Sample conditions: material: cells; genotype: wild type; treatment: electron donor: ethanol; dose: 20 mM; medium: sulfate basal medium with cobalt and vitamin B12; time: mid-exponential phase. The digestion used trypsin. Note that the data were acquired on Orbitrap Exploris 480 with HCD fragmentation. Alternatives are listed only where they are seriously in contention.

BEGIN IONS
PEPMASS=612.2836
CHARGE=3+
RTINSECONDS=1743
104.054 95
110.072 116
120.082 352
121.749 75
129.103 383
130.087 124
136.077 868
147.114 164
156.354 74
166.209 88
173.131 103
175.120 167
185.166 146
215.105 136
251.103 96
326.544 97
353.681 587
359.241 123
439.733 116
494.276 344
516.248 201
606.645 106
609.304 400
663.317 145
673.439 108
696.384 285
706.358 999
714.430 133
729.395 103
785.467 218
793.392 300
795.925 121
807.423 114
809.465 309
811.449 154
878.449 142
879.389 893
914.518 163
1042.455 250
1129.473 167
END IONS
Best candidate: RPMMFTDYSPDFTAR
Conf.: firm
Molecular formula: C81H119N21O24S2
Monoisotopic mass: 1833.8178 Da
Explained intensity: 61%
Bond coverage: 8 of 14
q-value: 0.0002
From protein: Glycoside hydrolase family 42 N-terminal domain-containing protein (C3Y92_16805, A0A4P6HQ27)
Protein positions: 247-261
Peak assignments: 104.054 imm M; 120.082 imm F; 136.077 imm Y; 175.120 y(1); 251.103 YS internal; 353.681 y(6) 2+; 494.276 y(4); 516.248 b(4); 609.304 y(5); 663.317 b(5); 706.358 y(6); 793.392 y(7); 879.389 b(7); 1042.455 b(8); 1129.473 b(9)
Looks chimeric with: NRQSPIILEAQQVIAR [z=3] - 359.241 y(3); 696.384 b(6); 714.430 y(6); 785.467 y(7); 809.465 b(7); 914.518 y(8)